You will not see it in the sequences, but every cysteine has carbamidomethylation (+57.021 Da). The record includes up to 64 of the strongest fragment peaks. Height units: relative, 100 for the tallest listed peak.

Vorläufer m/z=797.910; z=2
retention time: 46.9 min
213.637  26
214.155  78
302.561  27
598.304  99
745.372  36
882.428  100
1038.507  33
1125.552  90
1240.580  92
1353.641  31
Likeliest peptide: QLLDSGVHFGHQTR [high]
Modified residues: none | Molecular formula: C69H107N23O21 | Theoretical neutral mass: 1593.8012 Da | Intensity explained: 86% | Bond coverage: 6 of 13 | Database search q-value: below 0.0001 | Measured neutral mass: 1593.805 Da
Assigned peaks:
213.637  26 ?
214.155  78 a2
302.561  27 ?
598.304  99 y5
745.372  36 y6
882.428  100 y7
1038.507  33 y9
1125.552  90 y10
1240.580  92 y11
1353.641  31 ?

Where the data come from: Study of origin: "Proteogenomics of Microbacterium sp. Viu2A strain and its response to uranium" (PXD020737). organism=Microbacterium sp. Recorded for this sample: strain: Viu2A. Digested with trypsin. Spectra from Q Exactive HF.